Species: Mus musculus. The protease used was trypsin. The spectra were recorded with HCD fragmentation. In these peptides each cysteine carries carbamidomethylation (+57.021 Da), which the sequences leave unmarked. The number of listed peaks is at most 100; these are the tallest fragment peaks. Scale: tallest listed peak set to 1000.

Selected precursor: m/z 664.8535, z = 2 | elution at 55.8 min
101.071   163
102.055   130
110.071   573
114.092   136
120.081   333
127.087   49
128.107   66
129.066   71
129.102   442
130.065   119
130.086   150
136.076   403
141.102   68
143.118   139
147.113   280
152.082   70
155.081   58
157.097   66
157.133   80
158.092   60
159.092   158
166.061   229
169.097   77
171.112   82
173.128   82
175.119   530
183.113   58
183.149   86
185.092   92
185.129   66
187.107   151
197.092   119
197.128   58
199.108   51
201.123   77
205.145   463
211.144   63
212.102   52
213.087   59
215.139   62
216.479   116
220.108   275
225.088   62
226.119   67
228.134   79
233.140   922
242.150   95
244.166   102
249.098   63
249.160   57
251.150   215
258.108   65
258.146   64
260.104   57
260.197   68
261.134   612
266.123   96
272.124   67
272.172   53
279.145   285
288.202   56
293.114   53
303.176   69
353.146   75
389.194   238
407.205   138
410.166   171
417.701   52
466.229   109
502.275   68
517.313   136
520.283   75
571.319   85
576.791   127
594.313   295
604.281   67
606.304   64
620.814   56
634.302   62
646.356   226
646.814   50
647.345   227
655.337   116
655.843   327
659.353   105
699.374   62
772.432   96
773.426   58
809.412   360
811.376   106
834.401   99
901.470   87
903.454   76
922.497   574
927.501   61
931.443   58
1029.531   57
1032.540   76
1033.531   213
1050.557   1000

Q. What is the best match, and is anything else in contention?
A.
#1 [Acetyl]-VHQLYETIQR	0.85
#2 other	0.15

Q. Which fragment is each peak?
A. 1050.56: y8; 261.13: b2-H2O; 922.50: y7; 110.07: immonium H; 175.12: y1; 136.08: immonium Y; 809.41: y6; 655.84: prec-H2O^2+; 594.31: y9^2+; 279.15: b2; 389.19: b3-H2O; 646.36: y5; 251.15: a2; 1033.53: y8-NH3; 101.07: immonium Q; 407.21: b3; 114.09: a1; 517.31: y4; 102.06: immonium E; 266.12: int(HQ); 242.15: int(QL); 1032.54: y8-H2O; 520.28: b4; 303.18: y2; 502.28: b4-H2O; 215.14: int(TI); 158.09: y1-NH3; 197.13: int(TI-H2O); 293.11: int(YE)

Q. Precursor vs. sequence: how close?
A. Against the calculated m/z of 664.8515, the error is +3.0 ppm.

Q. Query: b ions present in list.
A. b2, b3 and b4.